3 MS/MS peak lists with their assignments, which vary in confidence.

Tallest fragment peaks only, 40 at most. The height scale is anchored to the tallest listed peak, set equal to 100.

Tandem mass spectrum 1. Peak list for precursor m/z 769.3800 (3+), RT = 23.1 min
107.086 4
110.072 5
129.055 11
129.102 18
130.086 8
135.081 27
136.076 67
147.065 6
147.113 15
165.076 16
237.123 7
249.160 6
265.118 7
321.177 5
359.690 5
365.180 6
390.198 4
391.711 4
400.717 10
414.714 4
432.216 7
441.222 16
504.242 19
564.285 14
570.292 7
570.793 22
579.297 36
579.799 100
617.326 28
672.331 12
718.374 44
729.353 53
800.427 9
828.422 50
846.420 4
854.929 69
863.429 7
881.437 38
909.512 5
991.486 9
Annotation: y1 +K 147.11; y1-H2O 129.10; y1-NH3 130.09; y15-NH3(2+) 846.42; imm(Y) 136.08
Candidate: N(deam)YYRLRTEGDGVYTLNDKK (35%) or NYYRLRTEGDGVYTLN(deam)DKK (20%) or NYYRLRTEGDGVYTLNDKK selected as M+1 (5%)

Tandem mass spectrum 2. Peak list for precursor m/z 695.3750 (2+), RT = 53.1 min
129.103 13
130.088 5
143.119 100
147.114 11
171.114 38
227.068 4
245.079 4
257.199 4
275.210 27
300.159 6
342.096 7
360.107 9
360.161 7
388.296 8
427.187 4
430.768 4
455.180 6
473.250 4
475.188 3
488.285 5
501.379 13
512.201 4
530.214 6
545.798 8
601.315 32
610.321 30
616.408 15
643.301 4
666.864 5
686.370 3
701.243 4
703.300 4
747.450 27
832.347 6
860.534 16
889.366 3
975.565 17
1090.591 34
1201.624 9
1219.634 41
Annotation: y1 +K 147.11; y2 +K 275.21; y3 +I 388.30; y4 +L 501.38; y5 +D 616.41; y6 +M 747.45; y7 +L 860.53; y7(2+) 430.77; y8 +D 975.57; y8(2+) 488.29; y9 +D 1090.59; y9(2+) 545.80; y10 +E 1219.63; y10(2+) 610.32; y11(2+) +I 666.86; b2 +GI 171.11; b3 +E 300.16; b5 +DD 530.21; b6 +L 643.30; b8 +MD 889.37; y1-H2O 129.10; y1-NH3 130.09; y2-H2O 257.20; y10-H2O 1201.62; y10-H2O(2+) 601.32; b5-H2O 512.20; a2 143.12; p-H2O(2+) 686.37; internal-ED-H2O 227.07; internal-ED 245.08; internal-EDD-H2O 342.10; internal-EDD 360.11; internal-DLM 360.16; internal-LMDL 473.25; internal-DDLM 475.19
Candidate: GIEDDLMDLIKK (99%)
Modifications: none
Formula: C60H104N14O21S
Calculated mass: 1388.7221 Da
Protein: Serine/threonine-protein phosphatase CPPED1 (CPPED1, Q9BRF8)
Organism: Homo sapiens
Order not shown by the fragments: none

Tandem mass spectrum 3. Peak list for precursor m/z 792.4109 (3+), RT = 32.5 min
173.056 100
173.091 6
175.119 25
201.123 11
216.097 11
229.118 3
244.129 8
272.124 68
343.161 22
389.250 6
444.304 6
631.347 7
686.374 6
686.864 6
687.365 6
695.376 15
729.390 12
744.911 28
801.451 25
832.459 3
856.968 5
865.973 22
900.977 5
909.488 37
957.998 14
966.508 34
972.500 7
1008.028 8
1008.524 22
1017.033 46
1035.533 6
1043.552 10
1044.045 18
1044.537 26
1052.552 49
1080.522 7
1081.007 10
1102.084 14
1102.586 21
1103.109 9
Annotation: y1 +R 175.12; y3 +LR 444.30; y11(2+) 631.35; y12(2+) +Q 695.38; y13(2+) +V 744.91; y14(2+) +L 801.45; y15(2+) +E 865.97; y16(2+) +S 909.49; y17(2+) +N 966.51; y18(2+) +T 1017.03; y19(2+) +A 1052.55; y20(2+) +V 1102.08; b1 +(carb)-E 173.06; b2 +V 272.12; b3 +A 343.16; y12-H2O(2+) 686.37; y12-NH3(2+) 686.86; y15-H2O(2+) 856.97; y16-NH3(2+) 900.98; y17-NH3(2+) 958.00; y18-H2O(2+) 1008.03; y18-NH3(2+) 1008.52; y19-H2O(2+) 1043.55; y19-NH3(2+) 1044.05; a2 244.13; internal-AT 173.09; internal-IS 201.12; internal-TN 216.10; y12-NH3(2+) 13C 687.37; y20(2+) 13C 1102.59
Candidate: (carb)-EVATNSELVQSGKSEISELRR (99%)
Modifications: carbamylation on the N-terminus
Formula: C97H167N31O38
Calculated mass: 2374.2088 Da
Order not shown by the fragments: S11-E18, L19-R20

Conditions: Species sampled: Homo sapiens. Proteins were proteolysed with trypsin. Fragment ions were generated by HCD.